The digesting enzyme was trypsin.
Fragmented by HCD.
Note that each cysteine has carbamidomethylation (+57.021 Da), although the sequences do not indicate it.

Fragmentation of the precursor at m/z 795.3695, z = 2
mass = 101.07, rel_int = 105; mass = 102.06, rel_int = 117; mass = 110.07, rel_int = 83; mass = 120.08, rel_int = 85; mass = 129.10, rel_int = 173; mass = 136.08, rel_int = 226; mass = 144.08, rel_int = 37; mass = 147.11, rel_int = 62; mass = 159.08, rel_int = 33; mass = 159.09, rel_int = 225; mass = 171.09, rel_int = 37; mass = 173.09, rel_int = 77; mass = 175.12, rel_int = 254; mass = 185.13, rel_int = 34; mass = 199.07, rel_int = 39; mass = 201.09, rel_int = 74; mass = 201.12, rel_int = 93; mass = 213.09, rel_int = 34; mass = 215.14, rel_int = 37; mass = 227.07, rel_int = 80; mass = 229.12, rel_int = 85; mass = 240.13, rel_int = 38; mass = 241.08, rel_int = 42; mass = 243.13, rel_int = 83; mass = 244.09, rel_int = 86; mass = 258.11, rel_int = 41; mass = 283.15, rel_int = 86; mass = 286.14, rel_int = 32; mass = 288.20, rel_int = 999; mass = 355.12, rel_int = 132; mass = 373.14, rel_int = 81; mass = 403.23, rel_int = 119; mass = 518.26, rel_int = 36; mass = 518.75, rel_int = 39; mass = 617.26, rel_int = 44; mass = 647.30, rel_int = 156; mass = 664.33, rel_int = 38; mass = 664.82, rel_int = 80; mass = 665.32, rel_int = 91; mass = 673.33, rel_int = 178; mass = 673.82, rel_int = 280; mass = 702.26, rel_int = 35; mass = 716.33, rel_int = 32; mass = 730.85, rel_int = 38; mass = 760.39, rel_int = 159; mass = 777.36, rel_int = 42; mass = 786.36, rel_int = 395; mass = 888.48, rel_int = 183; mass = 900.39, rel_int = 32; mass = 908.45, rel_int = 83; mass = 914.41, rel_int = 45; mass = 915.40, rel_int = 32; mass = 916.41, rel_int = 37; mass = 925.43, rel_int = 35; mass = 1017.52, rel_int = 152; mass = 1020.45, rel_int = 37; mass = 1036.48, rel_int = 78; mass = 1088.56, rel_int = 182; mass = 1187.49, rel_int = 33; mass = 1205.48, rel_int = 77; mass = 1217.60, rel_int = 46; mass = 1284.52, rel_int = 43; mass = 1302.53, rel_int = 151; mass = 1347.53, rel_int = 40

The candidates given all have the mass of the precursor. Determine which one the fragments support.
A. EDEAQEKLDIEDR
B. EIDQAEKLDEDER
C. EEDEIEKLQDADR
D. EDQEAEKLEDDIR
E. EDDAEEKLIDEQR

EDQEAEKLEDDIR, candidate D. Looking at matched b and y ions, we get 8 for A, 3 for B, 2 for C, 16 for D and 3 for E.

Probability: 0.99
Annotation: y1 = 175.12, y2 = 288.20, y3 = 403.23, y4 = 518.26, y5 = 647.30, y6 = 760.39, y7 = 888.48, y8 = 1017.52, y9 = 1088.56, y10 = 1217.60, y11^2 = 673.33, y12^2 = 730.85, b3 = 373.14, b6 = 702.26, b10 = 1187.49, b11 = 1302.53, y11-H2O^2 = 664.33, y11-NH3^2 = 664.82, b2-H2O = 227.07, b3-H2O = 355.12, b8-H2O = 925.43, b11-H2O = 1284.52, a1 = 102.06, parent-H2O^2 = 786.36, internal EA-CO = 173.09, internal EA = 201.09, internal DI-CO = 201.12, internal LE-CO = 215.14, internal DI = 229.12, internal LE = 243.13, internal DQ = 244.09, internal QE = 258.11, imm Q = 101.07, y11-NH3^2 M+1 = 665.32